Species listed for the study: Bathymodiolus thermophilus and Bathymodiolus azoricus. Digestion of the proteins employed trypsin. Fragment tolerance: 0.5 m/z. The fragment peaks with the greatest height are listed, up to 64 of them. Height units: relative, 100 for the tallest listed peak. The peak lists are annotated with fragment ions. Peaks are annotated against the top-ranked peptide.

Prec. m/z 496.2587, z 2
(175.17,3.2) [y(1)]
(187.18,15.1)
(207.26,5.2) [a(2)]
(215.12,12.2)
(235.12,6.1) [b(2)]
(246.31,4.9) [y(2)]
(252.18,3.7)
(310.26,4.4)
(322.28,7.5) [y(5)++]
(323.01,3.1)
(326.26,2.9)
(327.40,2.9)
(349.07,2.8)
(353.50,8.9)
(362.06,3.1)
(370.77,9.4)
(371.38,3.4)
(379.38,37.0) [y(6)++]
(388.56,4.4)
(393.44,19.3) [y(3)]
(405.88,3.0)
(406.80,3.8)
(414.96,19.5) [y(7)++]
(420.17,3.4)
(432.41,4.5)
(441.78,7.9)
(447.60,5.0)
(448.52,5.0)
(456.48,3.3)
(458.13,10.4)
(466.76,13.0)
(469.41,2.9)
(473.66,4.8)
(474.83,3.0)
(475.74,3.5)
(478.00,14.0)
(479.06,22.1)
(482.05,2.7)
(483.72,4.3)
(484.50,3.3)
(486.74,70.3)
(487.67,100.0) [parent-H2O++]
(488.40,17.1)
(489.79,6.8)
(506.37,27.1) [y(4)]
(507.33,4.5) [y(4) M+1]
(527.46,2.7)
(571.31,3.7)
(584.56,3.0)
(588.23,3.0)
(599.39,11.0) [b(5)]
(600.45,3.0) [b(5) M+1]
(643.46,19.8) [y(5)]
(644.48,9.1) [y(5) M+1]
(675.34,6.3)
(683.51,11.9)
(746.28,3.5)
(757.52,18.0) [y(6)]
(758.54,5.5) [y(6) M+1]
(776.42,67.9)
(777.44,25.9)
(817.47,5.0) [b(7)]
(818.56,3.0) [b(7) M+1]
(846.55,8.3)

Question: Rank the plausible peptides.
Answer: YANHLFAR - near certain, 99%

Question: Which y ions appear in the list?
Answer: y1, y2, y3, y4, y5, y6 and y7.